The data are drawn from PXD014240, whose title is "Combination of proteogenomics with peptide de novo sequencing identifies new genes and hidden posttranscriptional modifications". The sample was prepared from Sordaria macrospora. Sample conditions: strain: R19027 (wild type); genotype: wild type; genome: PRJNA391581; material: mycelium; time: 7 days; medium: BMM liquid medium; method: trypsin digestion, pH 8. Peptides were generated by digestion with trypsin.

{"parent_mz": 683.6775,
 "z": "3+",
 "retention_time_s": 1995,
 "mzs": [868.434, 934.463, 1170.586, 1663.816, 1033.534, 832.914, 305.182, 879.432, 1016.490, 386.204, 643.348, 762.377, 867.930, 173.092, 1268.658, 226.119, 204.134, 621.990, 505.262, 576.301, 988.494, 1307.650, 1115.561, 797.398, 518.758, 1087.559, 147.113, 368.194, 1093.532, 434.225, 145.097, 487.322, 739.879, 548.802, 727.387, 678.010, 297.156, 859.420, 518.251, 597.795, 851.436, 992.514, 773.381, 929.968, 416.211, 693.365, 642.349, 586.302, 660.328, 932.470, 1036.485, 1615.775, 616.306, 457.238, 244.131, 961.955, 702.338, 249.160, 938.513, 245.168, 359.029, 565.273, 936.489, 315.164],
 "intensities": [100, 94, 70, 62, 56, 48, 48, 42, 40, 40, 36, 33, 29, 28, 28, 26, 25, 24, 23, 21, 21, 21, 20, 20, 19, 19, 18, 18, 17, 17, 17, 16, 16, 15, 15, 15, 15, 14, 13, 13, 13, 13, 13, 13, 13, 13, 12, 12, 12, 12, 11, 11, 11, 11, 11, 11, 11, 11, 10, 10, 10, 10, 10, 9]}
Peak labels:
int TA-CO	145.10
y1	147.11
int TA	173.09
y2	204.13
y5-H2O++	244.13
b3-H2O	297.16
y3	305.18
b3	315.16
b4-H2O	368.19
b4	386.20
y4-H2O	416.21
y4	434.23
b5	457.24
y5	505.26
y6	576.30
y7	762.38
a9	851.44
y17-NH3++	859.42
y17++	867.93
b9	879.43
y9	934.46
a10	988.49
b10	1016.49
y10	1033.53
a11	1087.56
b11	1115.56
y11	1170.59
y12	1307.65
y16	1663.82
Peptide call: ADKAADVAHHVTAWAAETGK (secure, 99%)
Precursor error: +1.5 ppm | Bonds covered: 14 of 19 | Organism: Sordaria macrospora | Residues the ladder does not order: A1-K3, D6-A8, T12-A13